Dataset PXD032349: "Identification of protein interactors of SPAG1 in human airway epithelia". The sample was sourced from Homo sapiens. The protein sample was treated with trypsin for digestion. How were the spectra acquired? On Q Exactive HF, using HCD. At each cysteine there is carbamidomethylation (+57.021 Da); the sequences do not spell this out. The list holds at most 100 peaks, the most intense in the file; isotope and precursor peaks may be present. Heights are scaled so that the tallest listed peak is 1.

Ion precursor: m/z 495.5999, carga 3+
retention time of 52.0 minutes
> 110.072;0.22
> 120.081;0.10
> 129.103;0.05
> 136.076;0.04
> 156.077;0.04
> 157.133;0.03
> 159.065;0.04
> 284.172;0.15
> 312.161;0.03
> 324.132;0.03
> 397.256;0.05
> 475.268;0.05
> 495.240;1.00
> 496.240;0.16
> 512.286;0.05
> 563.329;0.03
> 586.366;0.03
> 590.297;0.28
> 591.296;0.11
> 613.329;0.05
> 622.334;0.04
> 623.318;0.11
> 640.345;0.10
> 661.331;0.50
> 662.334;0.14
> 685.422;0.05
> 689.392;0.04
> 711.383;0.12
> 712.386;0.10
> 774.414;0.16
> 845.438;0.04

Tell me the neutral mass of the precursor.
1483.778 Da, the result of (m/z minus 1.00728) times 3.

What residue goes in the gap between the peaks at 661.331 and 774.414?
The difference is 113.083, which corresponds to leucine or isoleucine (L/I), residue mass 113.084.

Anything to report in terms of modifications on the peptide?
Yes, this peptide has cyclisation to pyroglutamate on the N-terminus.

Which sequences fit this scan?
  [-17.0265]-QLLHDALAQDLHK: 0.99

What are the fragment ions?
ion	m/z
H immonium	110.072
y1-H2O	129.103
y2	284.172
y5-NH3 2+	312.161
int. HDA	324.132
y3	397.256
b4	475.268
y4	512.286
b5	590.297
b5 M+1	591.296
y5-H2O	622.334
y5-NH3	623.318
y5	640.345
b6	661.331
b6 M+1	662.334
y6	711.383
y6 M+1	712.386
b7	774.414